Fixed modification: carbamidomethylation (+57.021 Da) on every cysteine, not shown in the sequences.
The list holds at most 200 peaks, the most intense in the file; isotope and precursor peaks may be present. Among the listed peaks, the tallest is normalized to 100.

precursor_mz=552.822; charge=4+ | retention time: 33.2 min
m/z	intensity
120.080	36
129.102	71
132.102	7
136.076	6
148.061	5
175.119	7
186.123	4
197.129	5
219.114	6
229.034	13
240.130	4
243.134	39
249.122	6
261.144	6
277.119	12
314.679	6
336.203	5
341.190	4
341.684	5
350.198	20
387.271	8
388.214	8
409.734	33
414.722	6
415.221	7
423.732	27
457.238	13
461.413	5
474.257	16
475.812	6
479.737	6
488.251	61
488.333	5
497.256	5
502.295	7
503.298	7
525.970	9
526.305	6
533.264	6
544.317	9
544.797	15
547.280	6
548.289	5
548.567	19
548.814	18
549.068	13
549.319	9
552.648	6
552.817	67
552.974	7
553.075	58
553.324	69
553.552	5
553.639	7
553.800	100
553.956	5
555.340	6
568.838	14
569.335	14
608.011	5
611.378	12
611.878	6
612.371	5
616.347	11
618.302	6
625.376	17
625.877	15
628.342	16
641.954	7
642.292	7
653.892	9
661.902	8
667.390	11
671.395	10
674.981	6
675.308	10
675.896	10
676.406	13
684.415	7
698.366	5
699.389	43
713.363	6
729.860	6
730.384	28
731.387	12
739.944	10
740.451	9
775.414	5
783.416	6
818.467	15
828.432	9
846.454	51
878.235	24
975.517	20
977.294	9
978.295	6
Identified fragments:
120.08	b2-H2O++
730.38	y6
548.57	precursor-NH3++++
548.81	precursor-NH3++++ isotope
625.38	b12++
625.88	b12++ isotope
568.84	b11++
569.34	b11++ isotope
549.07	precursor-NH3++++ 2nd isotope
731.39	y6 isotope
667.39	b13-NH3++
616.35	y5
675.90	b13++
739.94	b14++
740.45	b14++ isotope
549.32	precursor-NH3++++ 3rd isotope
387.27	y3
502.30	y4
175.12	y1
713.36	y6-NH3
608.01	b17+++
240.13	b2-NH3
Hits: {"KQGPRTRVAAAITKNNDLVR": "strong"}
Modifications: none | Molecular formula: C93H166N34O28 | Calculated monoisotopic mass: 2207.2611 Da | Explained intensity: 20% | Bond coverage: 8 of 19 | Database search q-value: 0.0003 | From protein: Tropomodulin-2 (TMOD2, Q9NZR1) | Precursor neutral mass: 2207.259 Da | Order not shown by the fragments: K1-A11, L18-V19

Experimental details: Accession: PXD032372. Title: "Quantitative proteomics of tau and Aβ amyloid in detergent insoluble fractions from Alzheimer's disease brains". In terms of species, the sample is from Homo sapiens. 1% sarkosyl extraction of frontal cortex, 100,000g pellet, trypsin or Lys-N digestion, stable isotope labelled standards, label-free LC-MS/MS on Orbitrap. Sample conditions: material: frontal cortex; clinical group: Alzheimer's disease. Digestion of the proteins employed Lys-N. The instrument in this experiment was Orbitrap Eclipse; ions were fragmented by HCD.